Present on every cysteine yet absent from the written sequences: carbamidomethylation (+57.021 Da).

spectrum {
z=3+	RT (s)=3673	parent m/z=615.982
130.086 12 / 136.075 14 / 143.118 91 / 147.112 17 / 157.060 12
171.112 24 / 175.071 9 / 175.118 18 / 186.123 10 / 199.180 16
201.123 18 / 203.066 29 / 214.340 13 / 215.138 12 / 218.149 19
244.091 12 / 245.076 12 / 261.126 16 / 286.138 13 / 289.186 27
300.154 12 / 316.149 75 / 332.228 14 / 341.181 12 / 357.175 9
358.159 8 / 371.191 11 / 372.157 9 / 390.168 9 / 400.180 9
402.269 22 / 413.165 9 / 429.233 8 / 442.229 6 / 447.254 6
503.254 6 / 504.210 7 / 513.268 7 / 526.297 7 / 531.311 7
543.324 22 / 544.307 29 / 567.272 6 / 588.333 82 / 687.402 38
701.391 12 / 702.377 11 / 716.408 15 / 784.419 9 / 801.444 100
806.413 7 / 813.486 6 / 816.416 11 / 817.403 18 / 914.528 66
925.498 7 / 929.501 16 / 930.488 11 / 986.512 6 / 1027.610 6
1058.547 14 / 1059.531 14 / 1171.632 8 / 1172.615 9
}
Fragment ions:
- 147.11: y1 +K
- 332.23: y3 +KG
- 447.25: y4 +N[+0.9840]
- 544.31: y5 +P
- 702.38: y7 +GT
- 817.40: y8 +D
- 930.49: y9 +L
- 1059.53: y10 +E
- 1172.62: y11 +I
- 171.11: b2 +GL
- 286.14: b3 +D
- 130.09: y1-NH3
- 186.12: y2-H2O
- 143.12: a2
- 341.18: int. PN[+0.9840]K
- 357.18: int. LDQ
- 358.16: int. ELD
- 372.16: int. M[+15.9949]IE-H2O
- 390.17: int. M[+15.9949]IE
- 442.23: int. TPN[+0.9840]K
- 503.25: int. LM[+15.9949]IE
- 504.21: int. DQLM[+15.9949]
Peptide call: GLDQLM[+15.9949]IELDGTPN[+0.9840]KGK (prob. 90%); or GLDQ[+0.9840]LM[+15.9949]IELDGTPNKGK (prob. 5%)
Monoisotopic mass: 1844.9190 Da | Explained intensity: 29% | Bonds covered: 11 of 16 | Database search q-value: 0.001 | Observed mass: 1844.924 Da | Residues whose order the peaks leave open: G1-L2, Q4-M6, G11-T12, K15-G16

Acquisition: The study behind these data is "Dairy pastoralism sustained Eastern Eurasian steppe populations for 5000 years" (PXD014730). Recorded for this sample: organism: Homo sapiens (ancient); material: dental calculus; extract: demineralized, SP3 protein extraction. Digestion of the proteins employed trypsin. These spectra were measured on Q Exactive.